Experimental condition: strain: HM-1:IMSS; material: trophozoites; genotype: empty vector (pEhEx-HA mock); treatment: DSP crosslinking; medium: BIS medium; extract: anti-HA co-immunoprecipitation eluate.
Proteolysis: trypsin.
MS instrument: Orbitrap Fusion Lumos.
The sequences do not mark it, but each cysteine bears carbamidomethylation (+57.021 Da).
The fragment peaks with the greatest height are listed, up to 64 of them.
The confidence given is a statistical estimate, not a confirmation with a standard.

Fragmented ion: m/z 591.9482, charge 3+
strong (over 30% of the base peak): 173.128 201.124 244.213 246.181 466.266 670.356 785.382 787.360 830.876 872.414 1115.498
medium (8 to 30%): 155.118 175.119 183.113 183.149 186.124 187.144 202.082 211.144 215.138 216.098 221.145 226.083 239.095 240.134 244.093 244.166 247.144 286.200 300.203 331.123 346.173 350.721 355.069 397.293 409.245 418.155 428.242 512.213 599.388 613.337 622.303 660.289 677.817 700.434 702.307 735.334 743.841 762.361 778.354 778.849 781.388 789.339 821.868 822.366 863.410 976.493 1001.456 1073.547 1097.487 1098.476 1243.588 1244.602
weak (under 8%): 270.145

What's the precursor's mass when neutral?
That works out to 1772.823 Da: (m/z − 1.00728) × 3.

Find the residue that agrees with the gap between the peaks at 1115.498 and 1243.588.
The peaks are 128.090 apart, matching lysine (K) with residue mass 128.095.

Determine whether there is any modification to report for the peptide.
Yes, this peptide has deamidation on N10.

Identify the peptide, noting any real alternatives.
{"LSSNEKNESN[Deamidated]GFGYVK": "near certain, 99%"}

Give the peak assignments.
a2 (173.128); b2-H2O (183.113); b2 (201.124); SN internal (202.082); NE-CO internal (216.098); NE-H2O internal (226.083); NE internal (244.093); y2 (246.181); b3-H2O (270.145); SNE internal (331.123); y3 (409.245); SSNE internal (418.155); y4 (466.266); y5 (613.337); y11^2+ (622.303); y6 (670.356); y12-H2O^2+ (677.817); y13-NH3^2+ (735.334); y13^2+ (743.841); y14-H2O^2+ (778.354); y14-NH3^2+ (778.849); y7 (785.382); y14^2+ (787.360); y15-H2O^2+ (821.868); y15-NH3^2+ (822.366); y15^2+ (830.876); y8 (872.414); y9 (1001.456); y10-H2O (1097.487); y10-NH3 (1098.476); y10 (1115.498); y11 (1243.588); y11 isotope (1244.602)